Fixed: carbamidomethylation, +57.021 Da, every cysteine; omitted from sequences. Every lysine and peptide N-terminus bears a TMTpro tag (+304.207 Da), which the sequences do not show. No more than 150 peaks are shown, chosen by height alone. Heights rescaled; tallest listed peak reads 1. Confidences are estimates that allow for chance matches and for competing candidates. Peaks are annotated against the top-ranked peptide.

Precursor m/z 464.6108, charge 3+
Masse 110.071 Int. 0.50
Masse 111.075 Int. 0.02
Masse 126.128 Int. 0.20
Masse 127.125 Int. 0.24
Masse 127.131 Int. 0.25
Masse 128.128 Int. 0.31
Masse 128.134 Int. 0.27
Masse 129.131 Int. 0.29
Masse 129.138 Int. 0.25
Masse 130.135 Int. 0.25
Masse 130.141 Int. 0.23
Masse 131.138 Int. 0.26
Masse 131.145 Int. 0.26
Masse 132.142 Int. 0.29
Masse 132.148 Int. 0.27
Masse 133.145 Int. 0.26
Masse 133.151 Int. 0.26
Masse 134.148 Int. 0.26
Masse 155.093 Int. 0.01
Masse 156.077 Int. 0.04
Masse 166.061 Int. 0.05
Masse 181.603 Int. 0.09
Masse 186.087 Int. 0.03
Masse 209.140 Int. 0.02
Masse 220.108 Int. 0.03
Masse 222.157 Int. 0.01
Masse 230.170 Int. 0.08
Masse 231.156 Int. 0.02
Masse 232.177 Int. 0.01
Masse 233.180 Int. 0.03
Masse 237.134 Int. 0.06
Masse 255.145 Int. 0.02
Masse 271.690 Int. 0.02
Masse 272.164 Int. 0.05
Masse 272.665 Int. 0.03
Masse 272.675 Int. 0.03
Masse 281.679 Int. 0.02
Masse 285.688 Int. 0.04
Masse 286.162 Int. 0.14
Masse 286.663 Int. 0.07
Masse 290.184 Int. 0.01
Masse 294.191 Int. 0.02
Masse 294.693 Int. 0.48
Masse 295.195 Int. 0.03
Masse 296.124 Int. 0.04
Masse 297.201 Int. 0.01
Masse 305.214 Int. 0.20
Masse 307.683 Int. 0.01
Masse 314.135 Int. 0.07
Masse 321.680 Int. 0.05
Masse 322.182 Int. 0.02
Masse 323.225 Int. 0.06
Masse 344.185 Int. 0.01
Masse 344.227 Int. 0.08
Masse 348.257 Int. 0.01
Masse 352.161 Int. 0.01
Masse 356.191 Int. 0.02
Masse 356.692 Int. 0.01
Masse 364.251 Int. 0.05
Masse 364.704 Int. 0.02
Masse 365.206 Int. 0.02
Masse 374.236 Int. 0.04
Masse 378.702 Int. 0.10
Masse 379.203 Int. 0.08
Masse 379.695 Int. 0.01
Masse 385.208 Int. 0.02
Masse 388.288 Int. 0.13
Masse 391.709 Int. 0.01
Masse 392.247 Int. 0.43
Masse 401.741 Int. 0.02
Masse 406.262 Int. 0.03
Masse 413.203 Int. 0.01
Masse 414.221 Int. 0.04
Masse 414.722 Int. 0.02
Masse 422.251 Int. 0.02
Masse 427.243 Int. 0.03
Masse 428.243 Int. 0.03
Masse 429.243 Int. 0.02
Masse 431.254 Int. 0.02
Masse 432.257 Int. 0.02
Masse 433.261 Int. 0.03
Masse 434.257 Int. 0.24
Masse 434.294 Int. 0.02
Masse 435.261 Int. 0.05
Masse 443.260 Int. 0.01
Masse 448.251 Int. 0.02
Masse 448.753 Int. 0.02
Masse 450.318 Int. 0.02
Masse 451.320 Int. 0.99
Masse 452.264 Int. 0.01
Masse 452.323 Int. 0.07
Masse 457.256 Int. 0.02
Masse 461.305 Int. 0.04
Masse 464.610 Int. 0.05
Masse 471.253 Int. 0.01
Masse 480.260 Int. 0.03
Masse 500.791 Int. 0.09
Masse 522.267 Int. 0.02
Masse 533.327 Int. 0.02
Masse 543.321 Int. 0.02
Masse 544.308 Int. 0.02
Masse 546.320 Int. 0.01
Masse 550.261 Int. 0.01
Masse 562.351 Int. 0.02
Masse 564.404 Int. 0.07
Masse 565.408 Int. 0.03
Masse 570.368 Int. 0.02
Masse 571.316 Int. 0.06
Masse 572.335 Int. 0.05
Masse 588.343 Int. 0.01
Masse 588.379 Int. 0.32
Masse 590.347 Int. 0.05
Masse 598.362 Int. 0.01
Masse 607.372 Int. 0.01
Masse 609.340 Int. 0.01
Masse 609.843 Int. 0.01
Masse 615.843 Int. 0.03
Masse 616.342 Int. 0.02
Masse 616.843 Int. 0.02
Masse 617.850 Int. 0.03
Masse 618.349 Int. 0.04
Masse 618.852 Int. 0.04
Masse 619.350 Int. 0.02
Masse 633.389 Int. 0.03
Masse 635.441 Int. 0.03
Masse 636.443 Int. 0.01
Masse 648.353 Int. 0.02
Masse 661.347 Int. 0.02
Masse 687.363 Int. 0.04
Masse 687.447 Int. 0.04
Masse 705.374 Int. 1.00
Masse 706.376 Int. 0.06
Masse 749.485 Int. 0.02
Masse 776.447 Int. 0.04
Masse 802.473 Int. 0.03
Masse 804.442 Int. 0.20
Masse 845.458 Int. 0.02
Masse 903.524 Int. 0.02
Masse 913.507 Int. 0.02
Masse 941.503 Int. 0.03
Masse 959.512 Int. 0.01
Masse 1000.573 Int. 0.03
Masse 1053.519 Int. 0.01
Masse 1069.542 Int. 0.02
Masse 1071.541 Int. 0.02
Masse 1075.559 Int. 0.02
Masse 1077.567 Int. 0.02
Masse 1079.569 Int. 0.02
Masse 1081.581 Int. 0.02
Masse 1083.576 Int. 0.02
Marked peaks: {"451.32": "y1", "588.38": "y2", "294.69": "y2 2+", "687.45": "y3", "344.23": "y3 2+", "802.47": "y4", "401.74": "y4 2+", "903.52": "y5", "452.26": "y5 2+", "1000.57": "y6", "500.79": "y6 2+", "392.25": "b1", "590.35": "b3", "705.37": "b4", "804.44": "b5", "941.50": "b6", "471.25": "b6 2+", "434.29": "y1-NH3", "570.37": "y2-H2O", "443.26": "y5-H2O 2+", "572.34": "b3-H2O", "687.36": "b4-H2O", "364.25": "a1", "461.31": "a2", "562.35": "a3", "776.45": "a5", "913.51": "a6", "464.61": "prec 3+", "209.14": "int(VH-CO)", "237.13": "int(VH)", "296.12": "int(PTD-H2O)", "314.14": "int(PTD)", "352.16": "int(DVH)", "413.20": "int(PTDV)", "550.26": "int(PTDVH)", "110.07": "H immonium", "305.21": "intact tag", "126.13": "reporter", "127.13": "reporter", "127.13": "reporter", "128.13": "reporter", "128.13": "reporter", "129.13": "reporter", "129.14": "reporter", "130.14": "reporter", "130.14": "reporter", "131.14": "reporter", "131.15": "reporter", "132.14": "reporter", "132.15": "reporter", "133.15": "reporter", "133.15": "reporter", "134.15": "reporter", "111.08": "H immonium 13C", "295.20": "y2 2+ 13C", "452.32": "y1 13C", "706.38": "b4 13C"}
Sequence: SPTDVHK, 0.99
Modifications: only the fixed ones
Elemental formula: C49[13C]14H104N12[15N]4O18
Calculated monoisotopic mass: 1390.8066 Da
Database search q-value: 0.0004
Neutral mass: 1390.811 Da
Cleavage: one end was not made by the enzyme

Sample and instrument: Species of origin: Mus musculus. Sample conditions: multiplex: pooled TMTpro-16plex channels of mixed experimental conditions. Proteins were subjected to digestion with trypsin. The mass spectrometer used was Orbitrap Eclipse, with HCD as the fragmentation method.